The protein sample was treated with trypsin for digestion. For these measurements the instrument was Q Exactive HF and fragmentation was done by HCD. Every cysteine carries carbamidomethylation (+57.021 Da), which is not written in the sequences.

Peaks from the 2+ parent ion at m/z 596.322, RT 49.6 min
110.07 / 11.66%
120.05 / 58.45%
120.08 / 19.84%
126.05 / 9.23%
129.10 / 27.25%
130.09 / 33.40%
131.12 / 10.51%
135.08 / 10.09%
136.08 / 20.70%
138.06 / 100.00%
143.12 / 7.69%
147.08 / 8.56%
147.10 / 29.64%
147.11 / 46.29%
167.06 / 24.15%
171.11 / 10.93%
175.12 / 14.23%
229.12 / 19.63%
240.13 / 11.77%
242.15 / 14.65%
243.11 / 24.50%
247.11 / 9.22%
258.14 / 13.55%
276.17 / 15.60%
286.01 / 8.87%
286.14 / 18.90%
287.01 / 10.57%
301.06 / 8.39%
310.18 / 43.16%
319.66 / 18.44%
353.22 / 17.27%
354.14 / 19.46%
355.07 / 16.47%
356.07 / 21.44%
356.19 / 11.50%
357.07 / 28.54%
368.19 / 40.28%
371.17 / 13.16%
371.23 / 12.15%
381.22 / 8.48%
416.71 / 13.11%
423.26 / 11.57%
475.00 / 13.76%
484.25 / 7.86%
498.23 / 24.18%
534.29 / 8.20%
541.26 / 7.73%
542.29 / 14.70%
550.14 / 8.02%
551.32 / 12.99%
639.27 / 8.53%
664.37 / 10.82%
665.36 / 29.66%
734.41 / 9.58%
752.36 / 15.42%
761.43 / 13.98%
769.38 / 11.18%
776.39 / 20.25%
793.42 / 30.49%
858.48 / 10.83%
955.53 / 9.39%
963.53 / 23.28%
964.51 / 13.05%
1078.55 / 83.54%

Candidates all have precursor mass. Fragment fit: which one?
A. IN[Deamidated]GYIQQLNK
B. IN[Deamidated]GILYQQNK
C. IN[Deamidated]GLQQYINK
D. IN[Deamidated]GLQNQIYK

Candidate D: IN[Deamidated]GLQNQIYK. Number of matched b and y ions: 5 for A, 6 for B, 7 for C and 11 for D.

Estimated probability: 99%
Matched peaks: 129.10: y(1)-H2O | 130.09: y(1)-NH3 | 136.08: immonium Y | 147.11: y(1) | 229.12: b(2) | 258.14: a(3) | 286.14: b(3) | 310.18: y(2) | 356.19: LQN internal | 371.17: QNQ internal | 423.26: y(3) | 534.29: y(4)-NH3 | 551.32: y(4) | 665.36: y(5) | 752.36: b(7)-NH3 | 769.38: b(7) | 776.39: y(6)-NH3 | 793.42: y(6) | 963.53: y(8) | 1078.55: y(9)